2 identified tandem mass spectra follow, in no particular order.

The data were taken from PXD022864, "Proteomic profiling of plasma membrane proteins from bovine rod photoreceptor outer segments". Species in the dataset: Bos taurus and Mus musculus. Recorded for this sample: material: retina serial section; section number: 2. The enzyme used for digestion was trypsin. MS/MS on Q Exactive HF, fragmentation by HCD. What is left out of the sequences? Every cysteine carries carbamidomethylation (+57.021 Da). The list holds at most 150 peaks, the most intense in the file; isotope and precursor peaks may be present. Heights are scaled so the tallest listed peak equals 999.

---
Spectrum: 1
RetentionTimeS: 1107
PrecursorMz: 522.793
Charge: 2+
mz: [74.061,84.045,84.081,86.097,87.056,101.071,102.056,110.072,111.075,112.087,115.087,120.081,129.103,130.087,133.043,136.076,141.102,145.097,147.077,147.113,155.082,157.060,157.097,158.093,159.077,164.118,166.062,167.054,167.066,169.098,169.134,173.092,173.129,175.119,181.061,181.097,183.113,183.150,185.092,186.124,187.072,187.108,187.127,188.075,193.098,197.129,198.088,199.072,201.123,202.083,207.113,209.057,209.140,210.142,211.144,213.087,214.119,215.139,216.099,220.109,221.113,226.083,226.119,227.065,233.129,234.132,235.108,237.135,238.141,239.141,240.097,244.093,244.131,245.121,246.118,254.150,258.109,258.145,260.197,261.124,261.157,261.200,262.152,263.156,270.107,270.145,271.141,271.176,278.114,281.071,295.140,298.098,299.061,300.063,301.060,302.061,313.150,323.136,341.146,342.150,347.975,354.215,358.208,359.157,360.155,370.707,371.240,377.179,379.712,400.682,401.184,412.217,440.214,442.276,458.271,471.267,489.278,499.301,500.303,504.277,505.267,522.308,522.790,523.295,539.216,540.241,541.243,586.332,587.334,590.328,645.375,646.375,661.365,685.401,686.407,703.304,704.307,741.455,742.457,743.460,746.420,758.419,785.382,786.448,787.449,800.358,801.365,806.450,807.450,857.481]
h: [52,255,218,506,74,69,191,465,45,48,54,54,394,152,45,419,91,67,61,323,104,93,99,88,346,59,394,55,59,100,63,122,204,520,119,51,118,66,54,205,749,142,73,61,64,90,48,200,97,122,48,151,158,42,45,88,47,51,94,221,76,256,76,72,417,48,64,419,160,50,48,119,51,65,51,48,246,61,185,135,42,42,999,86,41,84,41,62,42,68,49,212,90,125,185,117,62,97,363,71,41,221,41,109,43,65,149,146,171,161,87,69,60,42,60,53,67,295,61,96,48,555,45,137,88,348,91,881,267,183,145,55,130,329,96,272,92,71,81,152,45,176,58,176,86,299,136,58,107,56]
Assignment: SVALSSGLPGR isolated at M+1
Conf.: 0.90
Ions assigned:
ion	m/z
y1	175.119
y4	442.276
y5	499.301
y6	586.332
y8	786.448
y9	857.481
b2	187.108
b3	258.145
y1-NH3	158.093
b2-H2O	169.098
imm(L/I)	86.097
imm(R-NH3)	112.087
y5 13C	500.303
y6 13C	587.334
y8 13C	787.449

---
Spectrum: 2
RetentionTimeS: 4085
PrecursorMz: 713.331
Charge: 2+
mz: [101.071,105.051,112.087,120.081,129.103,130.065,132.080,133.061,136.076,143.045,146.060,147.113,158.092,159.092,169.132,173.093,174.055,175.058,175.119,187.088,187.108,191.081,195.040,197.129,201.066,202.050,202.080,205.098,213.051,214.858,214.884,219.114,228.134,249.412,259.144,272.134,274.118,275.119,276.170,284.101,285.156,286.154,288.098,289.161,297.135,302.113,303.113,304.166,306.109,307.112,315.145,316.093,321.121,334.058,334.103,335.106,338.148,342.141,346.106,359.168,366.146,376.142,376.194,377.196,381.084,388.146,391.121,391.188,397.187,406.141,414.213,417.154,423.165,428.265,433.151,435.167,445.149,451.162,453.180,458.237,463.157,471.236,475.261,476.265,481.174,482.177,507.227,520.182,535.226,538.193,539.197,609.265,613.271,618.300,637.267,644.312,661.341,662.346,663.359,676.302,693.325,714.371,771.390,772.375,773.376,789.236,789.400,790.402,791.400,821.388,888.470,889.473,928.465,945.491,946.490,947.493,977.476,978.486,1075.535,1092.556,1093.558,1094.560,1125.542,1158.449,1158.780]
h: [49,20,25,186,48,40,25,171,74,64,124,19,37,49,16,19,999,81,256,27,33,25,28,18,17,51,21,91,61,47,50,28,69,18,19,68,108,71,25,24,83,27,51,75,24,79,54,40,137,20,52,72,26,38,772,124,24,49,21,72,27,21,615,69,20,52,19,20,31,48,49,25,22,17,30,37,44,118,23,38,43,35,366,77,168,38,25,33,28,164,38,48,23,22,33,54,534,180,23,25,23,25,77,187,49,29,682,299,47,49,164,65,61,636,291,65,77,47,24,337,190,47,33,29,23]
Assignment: DW[+31.9898]FGVQWVSNR
Conf.: 0.90
Ions assigned:
ion	m/z
y1	175.119
y2	289.161
y3	376.194
y4	475.261
y5	661.341
y6	789.400
y7	888.470
y8	945.491
y9	1092.556
b2	334.103
b3	481.174
b4	538.193
b5	637.267
y1-NH3	158.092
y2-NH3	272.134
y3-NH3	359.168
y4-NH3	458.237
y5-NH3	644.312
y6-H2O	771.390
y6-NH3	772.375
y8-NH3	928.465
y9-NH3	1075.535
b2-H2O	316.093
b3-H2O	463.157
b4-H2O	520.182
a2	306.109
a3	453.180
a5	609.265
int VS	187.108
int FG	205.098
int VQ	228.134
int GVQ	285.156
int WV	286.154
int FGV	304.166
int QW	315.145
int W[+31.9898]F-CO	338.148
int W[+31.9898]F	366.146
int VQW	414.213
int W[+31.9898]FG	423.165
int GVQW	471.236
imm(Q)	101.071
imm(R-NH3)	112.087
imm(F)	120.081
imm(W)	159.092
a2 13C	307.112
b2 13C	335.106
y3 13C	377.196
y4 13C	476.265
b3 13C	482.177
b4 13C	539.197
y5 13C	662.346
y6-NH3 13C	773.376
y6 13C	790.402
y6 13C2	791.400
y7 13C	889.473
y8 13C	946.490
y8 13C2	947.493
y9 13C	1093.558
y9 13C2	1094.560